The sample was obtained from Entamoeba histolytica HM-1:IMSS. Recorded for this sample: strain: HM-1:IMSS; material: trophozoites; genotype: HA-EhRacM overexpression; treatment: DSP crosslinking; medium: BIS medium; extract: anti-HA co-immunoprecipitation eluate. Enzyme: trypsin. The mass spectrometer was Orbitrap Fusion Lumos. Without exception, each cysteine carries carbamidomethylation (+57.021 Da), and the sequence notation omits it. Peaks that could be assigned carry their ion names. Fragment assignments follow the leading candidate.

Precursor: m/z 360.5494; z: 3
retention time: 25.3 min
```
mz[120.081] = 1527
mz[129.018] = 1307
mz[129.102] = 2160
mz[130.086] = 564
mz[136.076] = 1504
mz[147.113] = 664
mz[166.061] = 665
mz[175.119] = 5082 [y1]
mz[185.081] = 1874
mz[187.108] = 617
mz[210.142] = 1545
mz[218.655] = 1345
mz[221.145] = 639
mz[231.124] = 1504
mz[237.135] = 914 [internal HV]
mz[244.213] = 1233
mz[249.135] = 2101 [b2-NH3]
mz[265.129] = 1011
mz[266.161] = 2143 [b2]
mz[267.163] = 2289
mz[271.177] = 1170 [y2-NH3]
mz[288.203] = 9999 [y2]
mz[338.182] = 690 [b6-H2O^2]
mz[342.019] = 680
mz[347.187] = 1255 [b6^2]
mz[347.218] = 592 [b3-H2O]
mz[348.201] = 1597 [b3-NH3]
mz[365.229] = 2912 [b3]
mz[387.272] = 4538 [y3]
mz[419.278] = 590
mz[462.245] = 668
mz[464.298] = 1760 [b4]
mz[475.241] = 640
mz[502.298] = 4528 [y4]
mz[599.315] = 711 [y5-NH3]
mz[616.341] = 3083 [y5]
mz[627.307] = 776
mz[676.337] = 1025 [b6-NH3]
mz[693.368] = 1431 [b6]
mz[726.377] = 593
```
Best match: KHVVNDVIR
ID confidence: almost certain
Not ruled out: none
Mods: none | Chemical formula: C47H82N16O13 | Theoretical neutral mass: 1078.6247 Da | Error: +1.5 ppm | Share of listed intensity explained: 65% | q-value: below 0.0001 | Organism: Entamoeba histolytica | Neutral mass: 1078.626 Da | Order taken from the database: K1-H2